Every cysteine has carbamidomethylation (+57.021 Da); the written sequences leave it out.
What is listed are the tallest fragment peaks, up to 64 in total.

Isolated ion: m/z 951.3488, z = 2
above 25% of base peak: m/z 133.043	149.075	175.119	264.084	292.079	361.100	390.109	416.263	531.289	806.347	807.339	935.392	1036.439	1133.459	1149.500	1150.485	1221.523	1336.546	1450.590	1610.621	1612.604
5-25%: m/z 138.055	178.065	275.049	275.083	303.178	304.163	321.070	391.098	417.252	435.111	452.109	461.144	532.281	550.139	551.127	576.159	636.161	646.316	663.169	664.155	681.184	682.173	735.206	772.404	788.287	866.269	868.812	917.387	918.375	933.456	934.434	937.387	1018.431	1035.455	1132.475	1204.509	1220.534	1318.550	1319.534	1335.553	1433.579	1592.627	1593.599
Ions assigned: 133.043 = imm(C(cam)), 175.119 = y1, 264.084 = a2, 275.083 = int. CN, 292.079 = b2, 303.178 = y2, 321.070 = int. CC, 390.109 = int. CND, 416.263 = y3, 435.111 = int. CCN, 452.109 = b3, 461.144 = int. CNDA, 531.289 = y4, 550.139 = int. CCND, 646.316 = y5, 663.169 = b5-H2O, 664.155 = b5-NH3, 681.184 = b5, 806.347 = y6, 866.269 = b7, 917.387 = y7-H2O, 935.392 = y7, 1018.431 = y8-H2O, 1036.439 = y8, 1132.475 = y9-H2O, 1133.459 = y9-NH3, 1150.485 = y9, 1221.523 = y10, 1318.550 = y11-H2O, 1336.546 = y11, 1450.590 = y12, 1593.599 = y13-NH3, 1610.621 = y13
Leading candidate: MCCNDANTQ(+0.98)CDDLQR
Estimated probability: 98%
Runners-up: -
PTMs: deamidation on Q9
Molecular formula: C69H112N24O31S4
Calculated monoisotopic mass: 1900.6808 Da
Precursor error: +1.2 ppm
Share of listed intensity explained: 68%
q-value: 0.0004
Precursor neutral mass: 1900.683 Da
Residues the ladder does not order: M1-C2

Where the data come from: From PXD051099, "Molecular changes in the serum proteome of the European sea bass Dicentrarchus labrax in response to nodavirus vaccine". Sample source (organism): Dicentrarchus labrax. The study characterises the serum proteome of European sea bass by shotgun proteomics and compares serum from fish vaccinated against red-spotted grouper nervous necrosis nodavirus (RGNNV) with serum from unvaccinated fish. Conditions of this sample: material: blood serum. Digested with trypsin. Instrument: Orbitrap Exploris 480.